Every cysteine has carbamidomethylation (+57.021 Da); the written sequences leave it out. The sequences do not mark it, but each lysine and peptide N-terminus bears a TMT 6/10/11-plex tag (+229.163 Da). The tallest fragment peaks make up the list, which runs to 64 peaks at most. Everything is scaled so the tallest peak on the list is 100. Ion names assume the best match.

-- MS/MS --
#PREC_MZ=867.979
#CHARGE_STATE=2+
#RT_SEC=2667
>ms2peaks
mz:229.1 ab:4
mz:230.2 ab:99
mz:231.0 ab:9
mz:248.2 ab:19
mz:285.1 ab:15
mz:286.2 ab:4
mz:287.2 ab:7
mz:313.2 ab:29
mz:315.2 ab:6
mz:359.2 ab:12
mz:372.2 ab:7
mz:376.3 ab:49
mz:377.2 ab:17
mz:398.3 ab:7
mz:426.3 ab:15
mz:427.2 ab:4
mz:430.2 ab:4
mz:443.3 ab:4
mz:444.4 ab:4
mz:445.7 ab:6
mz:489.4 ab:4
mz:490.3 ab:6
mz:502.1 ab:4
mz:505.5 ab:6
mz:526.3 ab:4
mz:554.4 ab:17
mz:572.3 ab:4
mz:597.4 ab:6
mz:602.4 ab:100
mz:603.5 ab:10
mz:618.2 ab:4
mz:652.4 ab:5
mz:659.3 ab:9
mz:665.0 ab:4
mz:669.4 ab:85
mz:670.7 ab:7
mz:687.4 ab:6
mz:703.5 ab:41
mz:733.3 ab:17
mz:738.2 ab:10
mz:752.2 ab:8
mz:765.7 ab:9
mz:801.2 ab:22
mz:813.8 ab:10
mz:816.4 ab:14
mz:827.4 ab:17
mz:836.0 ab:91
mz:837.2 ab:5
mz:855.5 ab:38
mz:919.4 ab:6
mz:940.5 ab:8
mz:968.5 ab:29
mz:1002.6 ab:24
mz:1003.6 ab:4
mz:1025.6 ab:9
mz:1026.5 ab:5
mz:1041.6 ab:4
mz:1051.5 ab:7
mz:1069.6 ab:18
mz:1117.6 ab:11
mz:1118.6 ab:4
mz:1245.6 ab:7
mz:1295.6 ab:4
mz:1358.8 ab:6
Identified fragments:
376.3 y1 +K
602.4 y3 +PE
703.5 y4 +T
816.4 y5 +I
1002.6 y6 +W
1117.6 y7 +D
1245.6 y8 +Q
1358.8 y9 +L
377.2 b1 +M[Oxidation]
490.3 b2 +L
733.3 b4 +QD
919.4 b5 +W
359.2 y1-NH3
603.5 y3 M+1
1003.6 y6 M+1
1118.6 y7 M+1
Best candidate: M[Oxidation]LQDWITPEK
Conf.: 99%
Not ruled out: n/a
PTMs: oxidation on M1
Monoisotopic mass: 1733.9428 Da
Bonds covered: 8 of 9
Taxon: Mus musculus
Order not fixed by the main ion series: P8-E9

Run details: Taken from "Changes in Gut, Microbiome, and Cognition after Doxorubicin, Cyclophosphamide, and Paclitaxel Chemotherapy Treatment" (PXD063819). The sample comes from Mus musculus. Digestion: trypsin. MS used: Orbitrap Eclipse. Low-resolution MS/MS; allow 0.5 m/z on fragment masses.